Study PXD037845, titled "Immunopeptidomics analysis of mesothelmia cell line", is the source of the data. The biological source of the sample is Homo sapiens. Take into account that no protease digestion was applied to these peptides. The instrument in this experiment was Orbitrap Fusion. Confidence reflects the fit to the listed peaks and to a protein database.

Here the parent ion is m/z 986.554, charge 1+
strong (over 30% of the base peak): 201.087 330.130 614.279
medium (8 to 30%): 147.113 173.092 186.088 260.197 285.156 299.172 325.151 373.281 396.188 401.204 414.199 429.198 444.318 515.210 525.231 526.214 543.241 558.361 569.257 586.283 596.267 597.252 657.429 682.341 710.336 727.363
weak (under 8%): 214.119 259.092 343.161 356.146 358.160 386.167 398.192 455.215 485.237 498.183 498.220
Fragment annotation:
m/z 147.11: y(1)
m/z 260.20: y(2)
m/z 373.28: y(3)
m/z 444.32: y(4)
m/z 558.36: y(5)
m/z 657.43: y(6)
m/z 201.09: b(2)
m/z 330.13: b(3)
m/z 429.20: b(4)
m/z 543.24: b(5)
m/z 614.28: b(6)
m/z 727.36: b(7)
m/z 525.23: b(5)-18
m/z 526.21: b(5)-17
m/z 596.27: b(6)-18
m/z 597.25: b(6)-17
m/z 710.34: b(7)-17
m/z 173.09: a(2)
m/z 401.20: a(4)
m/z 586.28: a(6)
m/z 186.09: internal NA
m/z 214.12: internal VN
m/z 259.09: internal EE
m/z 285.16: internal VNA
m/z 299.17: internal NAI
m/z 325.15: internal EVN-18
m/z 343.16: internal EVN
m/z 358.16: internal EEV
m/z 414.20: internal EVNA
Proposed sequence: AEEVNAILK
Estimated confidence: very strong
Other possibilities: none in contention
Modified residues: none | Intensity explained: 82% | Bonds covered: 7 of 8 | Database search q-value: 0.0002 | Neutral mass: 985.547 Da | Residues whose order the peaks leave open: A1-E2